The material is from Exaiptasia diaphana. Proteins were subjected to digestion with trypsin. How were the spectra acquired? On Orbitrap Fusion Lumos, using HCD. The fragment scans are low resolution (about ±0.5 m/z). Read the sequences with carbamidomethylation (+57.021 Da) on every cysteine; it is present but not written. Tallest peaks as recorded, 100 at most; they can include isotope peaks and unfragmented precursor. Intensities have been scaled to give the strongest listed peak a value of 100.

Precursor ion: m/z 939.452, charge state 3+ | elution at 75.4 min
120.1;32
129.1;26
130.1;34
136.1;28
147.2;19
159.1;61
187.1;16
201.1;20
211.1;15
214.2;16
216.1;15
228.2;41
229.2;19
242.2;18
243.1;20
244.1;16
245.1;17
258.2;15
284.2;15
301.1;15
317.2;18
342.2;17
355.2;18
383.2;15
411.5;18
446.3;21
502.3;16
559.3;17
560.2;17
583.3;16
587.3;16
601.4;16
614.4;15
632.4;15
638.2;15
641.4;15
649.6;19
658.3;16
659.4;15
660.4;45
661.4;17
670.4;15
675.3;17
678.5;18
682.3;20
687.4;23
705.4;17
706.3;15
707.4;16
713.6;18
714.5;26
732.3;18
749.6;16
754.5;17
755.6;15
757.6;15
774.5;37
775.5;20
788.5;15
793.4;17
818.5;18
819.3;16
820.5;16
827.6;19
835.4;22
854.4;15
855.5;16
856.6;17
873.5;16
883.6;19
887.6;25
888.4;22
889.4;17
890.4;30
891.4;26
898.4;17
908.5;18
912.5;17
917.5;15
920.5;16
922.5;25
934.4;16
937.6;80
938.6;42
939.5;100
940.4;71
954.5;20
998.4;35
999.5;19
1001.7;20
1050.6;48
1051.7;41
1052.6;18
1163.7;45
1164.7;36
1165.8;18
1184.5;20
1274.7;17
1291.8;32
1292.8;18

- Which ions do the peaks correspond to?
  159.1 [immonium W] | 1050.6 [y9] | 1163.7 [y10] | 774.5 [y7] | 1164.7 [y10 13C] | 998.4 [b8] | 120.1 [a1] | 1291.8 [y11] | 136.1 [immonium Y] | 129.1 [y1-H2O] | 687.4 [y6] | 835.4 [b7] | 446.3 [y4] | 775.5 [y7 13C] | 1184.5 [b9] | 147.2 [y1] | 999.5 [b8 13C] | 827.6 [b13++] | 242.2 [y2-H2O] | 317.2 [y3] | 1292.8 [y11 13C] | 818.5 [b13-H2O++] | 559.3 [y5] | 1274.7 [y11-NH3] | 754.5 [b12-H2O++] | 920.5 [y8-NH3] | 258.2 [b2-H2O]

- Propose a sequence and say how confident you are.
  M(ox)KEEGDEYWNQVQLIYSQLEGLK, 99%

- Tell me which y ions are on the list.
  y1, y3, y4, y5, y6, y7, y9, y10 and y11.

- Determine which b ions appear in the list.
  b7, b8, b9 and b13.

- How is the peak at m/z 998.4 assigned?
  The ion observed at m/z 998.4 is b8. It represents the first 8 residues (MKEEGDEY), charge 1+.